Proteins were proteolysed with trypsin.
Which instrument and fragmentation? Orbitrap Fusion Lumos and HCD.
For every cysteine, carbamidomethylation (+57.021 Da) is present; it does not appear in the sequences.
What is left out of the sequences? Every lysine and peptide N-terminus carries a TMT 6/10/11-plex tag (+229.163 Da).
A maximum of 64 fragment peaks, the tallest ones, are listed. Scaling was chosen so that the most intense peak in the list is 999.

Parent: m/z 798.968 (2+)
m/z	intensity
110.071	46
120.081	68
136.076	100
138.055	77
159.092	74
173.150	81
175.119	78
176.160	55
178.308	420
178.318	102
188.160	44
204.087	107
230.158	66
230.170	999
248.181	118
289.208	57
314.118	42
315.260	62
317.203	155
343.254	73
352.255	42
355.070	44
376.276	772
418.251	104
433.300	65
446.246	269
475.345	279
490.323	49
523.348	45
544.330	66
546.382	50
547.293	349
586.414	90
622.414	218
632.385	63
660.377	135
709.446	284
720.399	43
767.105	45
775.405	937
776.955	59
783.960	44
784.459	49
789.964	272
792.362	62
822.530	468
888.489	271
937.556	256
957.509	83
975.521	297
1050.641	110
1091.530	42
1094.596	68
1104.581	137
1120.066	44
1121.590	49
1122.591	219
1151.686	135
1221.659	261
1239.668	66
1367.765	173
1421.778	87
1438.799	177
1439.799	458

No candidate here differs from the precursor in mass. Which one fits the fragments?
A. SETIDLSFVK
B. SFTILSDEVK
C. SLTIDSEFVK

Option A: SETIDLSFVK.

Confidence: near certain
Interpreted peaks: immonium F at 120.081; cleaved tag at 230.170; a1 at 289.208; b1 at 317.203; y1 at 376.276; a2 at 418.251; b2 at 446.246; y2 at 475.345; b3 at 547.293; y3 at 622.414; a4 at 632.385; b4 at 660.377; y4 at 709.446; b5 at 775.405; precursor-H2O²⁺ at 789.964; y5 at 822.530; b6 at 888.489; y6 at 937.556; b7-H2O at 957.509; b7 at 975.521; y7 at 1050.641; a8 at 1094.596; b8-H2O at 1104.581; b8 at 1122.591; y8 at 1151.686; b9 at 1221.659